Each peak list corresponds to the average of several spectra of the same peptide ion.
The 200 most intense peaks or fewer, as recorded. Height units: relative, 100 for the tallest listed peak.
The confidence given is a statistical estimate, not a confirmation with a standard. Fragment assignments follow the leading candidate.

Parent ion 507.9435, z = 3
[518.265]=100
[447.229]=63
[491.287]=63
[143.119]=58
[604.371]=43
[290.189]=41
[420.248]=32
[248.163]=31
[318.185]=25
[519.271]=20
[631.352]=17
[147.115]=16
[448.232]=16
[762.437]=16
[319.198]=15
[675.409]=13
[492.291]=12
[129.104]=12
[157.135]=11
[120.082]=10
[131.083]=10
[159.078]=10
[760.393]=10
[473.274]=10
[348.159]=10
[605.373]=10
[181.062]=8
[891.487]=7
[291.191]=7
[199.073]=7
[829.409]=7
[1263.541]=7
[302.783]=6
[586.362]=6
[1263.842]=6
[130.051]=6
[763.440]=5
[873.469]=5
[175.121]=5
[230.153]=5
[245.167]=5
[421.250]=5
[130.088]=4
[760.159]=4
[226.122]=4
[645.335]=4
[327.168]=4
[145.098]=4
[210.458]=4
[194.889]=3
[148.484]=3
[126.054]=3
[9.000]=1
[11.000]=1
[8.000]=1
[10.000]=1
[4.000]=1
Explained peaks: 147.12 = y1 | 248.16 = y2 | 319.20 = y3 | 420.25 = y4 | 491.29 = y5 | 604.37 = y6 | 675.41 = y7 | 762.44 = y8 | 891.49 = y9 | 318.19 = b2 | 447.23 = b3 | 518.27 = b4 | 631.35 = b5 | 760.39 = b6 | 129.10 = y1-H2O | 130.09 = y1-NH3 | 230.15 = y2-H2O | 473.27 = y5-H2O | 586.36 = y6-H2O | 873.47 = y9-H2O | 829.41 = b7-H2O | 143.12 = a1 | 290.19 = a2 | 131.08 = int SA-CO | 159.08 = int SA | 348.16 = int FEA | 120.08 = immonium F | 291.19 = a2 13C | 421.25 = y4 13C | 448.23 = b3 13C | 492.29 = y5 13C | 519.27 = b4 13C | 605.37 = y6 13C | 763.44 = y8 13C
Top hit: [Carbamidomethyl]-IFEALESALATATK
Confidence: 0.99
Molecular formula: C68H112N16O23 | Calculated monoisotopic mass: 1520.8086 Da | Explained intensity: 88% | Bond coverage: 12 of 13 | From protein: Transcription termination/antitermination protein NusA (nusA, P0AFF6) | Position in protein: 23-36 | Protein's organism: Escherichia coli

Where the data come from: In terms of species, the sample is from Escherichia coli. Ion dissociation was performed by HCD.